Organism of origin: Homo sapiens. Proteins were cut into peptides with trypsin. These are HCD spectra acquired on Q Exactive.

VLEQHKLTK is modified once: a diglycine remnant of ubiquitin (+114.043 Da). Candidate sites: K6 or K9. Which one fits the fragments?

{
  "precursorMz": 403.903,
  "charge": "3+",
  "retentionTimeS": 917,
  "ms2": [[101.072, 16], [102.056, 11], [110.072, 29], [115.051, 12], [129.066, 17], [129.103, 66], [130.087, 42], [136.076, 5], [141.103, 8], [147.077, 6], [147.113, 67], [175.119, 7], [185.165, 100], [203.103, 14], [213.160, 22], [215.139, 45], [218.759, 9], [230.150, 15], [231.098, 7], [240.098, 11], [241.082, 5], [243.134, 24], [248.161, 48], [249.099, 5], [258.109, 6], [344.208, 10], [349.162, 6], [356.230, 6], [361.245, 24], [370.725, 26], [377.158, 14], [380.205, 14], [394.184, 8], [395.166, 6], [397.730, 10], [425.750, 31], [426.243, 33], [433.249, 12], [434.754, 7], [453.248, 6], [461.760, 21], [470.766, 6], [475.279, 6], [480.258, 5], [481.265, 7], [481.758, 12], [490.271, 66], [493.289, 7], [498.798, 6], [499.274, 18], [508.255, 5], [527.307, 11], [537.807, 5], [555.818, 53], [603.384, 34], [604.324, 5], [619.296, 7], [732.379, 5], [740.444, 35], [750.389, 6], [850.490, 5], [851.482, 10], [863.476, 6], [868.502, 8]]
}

Answer: K6 (VLEQHK[+114.0429]LTK). Putting the modification on K6 matches y1 at 147.113, y2 at 248.161 and y3 at 361.245; putting it on K9 does not.

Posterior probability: 0.99
Matched peaks: 147.113 = y1 +K, 248.161 = y2 +T, 361.245 = y3 +L, 603.384 = y4 +K[+114.0429], 740.444 = y5 +H, 370.725 = y5^2+, 868.502 = y6 +Q, 434.754 = y6^2+, 499.274 = y7^2+ +E, 555.818 = y8^2+ +L, 213.160 = b2 +VL, 129.103 = y1-18, 130.087 = y1-17, 230.150 = y2-18, 850.490 = y6-18, 851.482 = y6-17, 425.750 = y6-18^2+, 426.243 = y6-17^2+, 490.271 = y7-18^2+, 185.165 = a2, 215.139 = int LT, 240.098 = int EQ-18, 243.134 = int LE, 258.109 = int EQ, 356.230 = int K[+114.0429]L, 377.158 = int EQH-18, 380.205 = int HK[+114.0429], 395.166 = int EQH, 493.289 = int HK[+114.0429]L, 508.255 = int LEQH, 101.072 = Imm-Q, 102.056 = Imm-E, 110.072 = Imm-H